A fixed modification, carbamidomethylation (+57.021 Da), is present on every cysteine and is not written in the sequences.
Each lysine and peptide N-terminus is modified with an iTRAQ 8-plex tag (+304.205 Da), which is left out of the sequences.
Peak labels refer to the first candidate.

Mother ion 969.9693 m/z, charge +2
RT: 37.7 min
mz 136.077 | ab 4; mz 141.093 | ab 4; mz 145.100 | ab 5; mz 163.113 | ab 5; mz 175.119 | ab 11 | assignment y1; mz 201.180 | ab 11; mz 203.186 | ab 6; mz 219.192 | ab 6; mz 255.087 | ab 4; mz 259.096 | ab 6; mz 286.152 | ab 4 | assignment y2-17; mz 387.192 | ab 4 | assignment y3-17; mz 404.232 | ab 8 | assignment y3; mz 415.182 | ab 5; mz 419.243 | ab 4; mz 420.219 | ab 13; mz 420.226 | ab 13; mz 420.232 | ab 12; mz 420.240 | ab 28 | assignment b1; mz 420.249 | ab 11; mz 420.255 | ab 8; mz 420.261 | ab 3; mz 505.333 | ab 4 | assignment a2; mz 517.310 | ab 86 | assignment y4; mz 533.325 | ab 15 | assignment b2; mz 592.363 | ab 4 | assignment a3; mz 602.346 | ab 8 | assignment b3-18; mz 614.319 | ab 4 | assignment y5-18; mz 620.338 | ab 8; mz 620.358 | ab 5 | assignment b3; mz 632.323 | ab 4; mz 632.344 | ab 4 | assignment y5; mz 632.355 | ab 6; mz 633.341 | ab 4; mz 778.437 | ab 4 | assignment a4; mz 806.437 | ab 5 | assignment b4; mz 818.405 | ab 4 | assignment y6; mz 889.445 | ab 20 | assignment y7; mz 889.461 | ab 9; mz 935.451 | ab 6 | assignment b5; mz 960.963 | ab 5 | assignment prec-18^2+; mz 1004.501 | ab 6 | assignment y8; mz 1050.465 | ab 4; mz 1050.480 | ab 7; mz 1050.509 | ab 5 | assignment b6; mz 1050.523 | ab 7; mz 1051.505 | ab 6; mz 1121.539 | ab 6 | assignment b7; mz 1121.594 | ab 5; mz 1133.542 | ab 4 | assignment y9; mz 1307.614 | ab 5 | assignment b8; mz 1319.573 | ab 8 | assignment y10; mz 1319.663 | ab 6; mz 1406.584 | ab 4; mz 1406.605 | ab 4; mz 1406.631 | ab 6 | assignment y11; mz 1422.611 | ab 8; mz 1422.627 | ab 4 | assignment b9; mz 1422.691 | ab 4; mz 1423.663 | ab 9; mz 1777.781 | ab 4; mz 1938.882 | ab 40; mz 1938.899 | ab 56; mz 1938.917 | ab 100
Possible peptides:
1) DLSWEDAWN(deam)ITQR	very strong
Formula: C79[13C]7H127N22[15N]O28 | Precursor mass error: -9.6 ppm | Share of listed intensity explained: 40% | Bond coverage: 11 of 12 | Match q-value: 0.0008 | Measured neutral mass: 1937.924 Da | Residues the ladder does not order: T11-Q12

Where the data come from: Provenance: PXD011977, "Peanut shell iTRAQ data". The biological material was derived from Arachis hypogaea. Experimental condition: run type: fraction series; material: shell; extract: high-pH reversed-phase peptide fraction; itraq channels: mixed treatment conditions. Digestion was done with trypsin. Acquisition was done on TripleTOF 5600.